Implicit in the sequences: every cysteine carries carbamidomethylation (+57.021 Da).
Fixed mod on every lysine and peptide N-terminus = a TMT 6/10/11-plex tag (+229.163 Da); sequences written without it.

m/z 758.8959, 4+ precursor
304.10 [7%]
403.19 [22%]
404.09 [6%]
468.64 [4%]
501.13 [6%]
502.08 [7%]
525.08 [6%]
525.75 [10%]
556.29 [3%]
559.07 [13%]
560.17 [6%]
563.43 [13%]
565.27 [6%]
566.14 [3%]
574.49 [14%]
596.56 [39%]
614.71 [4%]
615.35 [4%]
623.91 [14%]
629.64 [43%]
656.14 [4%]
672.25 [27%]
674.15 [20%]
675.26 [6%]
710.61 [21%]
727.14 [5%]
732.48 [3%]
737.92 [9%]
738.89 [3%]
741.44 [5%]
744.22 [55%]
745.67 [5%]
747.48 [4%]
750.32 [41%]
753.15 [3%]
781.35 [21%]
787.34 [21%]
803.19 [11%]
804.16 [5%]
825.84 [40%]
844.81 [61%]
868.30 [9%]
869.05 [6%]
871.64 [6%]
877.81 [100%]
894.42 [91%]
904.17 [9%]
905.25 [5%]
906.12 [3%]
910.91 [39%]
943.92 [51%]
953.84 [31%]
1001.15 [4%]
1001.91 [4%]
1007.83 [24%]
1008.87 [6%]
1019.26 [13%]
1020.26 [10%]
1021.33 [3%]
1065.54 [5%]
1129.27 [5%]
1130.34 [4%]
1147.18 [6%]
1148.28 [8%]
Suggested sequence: HNGIDGLIPHQYIVVQDTEDGVVER - almost certain
Calculated mass: 3031.5566 Da
Explained intensity: 55%
Bonds covered: 11 of 24
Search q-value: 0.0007
Protein: SLIT-ROBO Rho GTPase-activating protein 2 (Srgap2, Q91Z67)
Residues: 770-794
Neutral mass: 3031.554 Da
Order taken from the database: H1-L7, I8-P9, H10-I13, V15-Q16, E24-R25
What each peak is: 304.10 is y2, 502.08 is y4, 559.07 is y5, 674.15 is y6, 803.19 is y7, 904.17 is y8, 1019.26 is y9, 943.92 is y16^2, 468.64 is b7^2, 844.81 is b13^2, 563.43 is b13^3, 894.42 is b14^2, 596.56 is b14^3, 1007.83 is b16^2, 672.25 is b16^3, 710.61 is b17^3, 744.22 is b18^3, 403.19 is y3 or b6-H2O^2, 525.75 is b12^3 or b8^2, 629.64 is y16^3 or b15^3, 560.17 is y5 M+1, 675.26 is y6 M+1, 804.16 is y7 M+1, 905.25 is y8 M+1, 1020.26 is y9 M+1

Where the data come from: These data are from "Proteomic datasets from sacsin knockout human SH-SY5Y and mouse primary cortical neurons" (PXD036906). The sample was obtained from Mus musculus. Cleaved with trypsin. Method used for fragmentation: CID. Expect fragment mass errors of up to 0.5 m/z.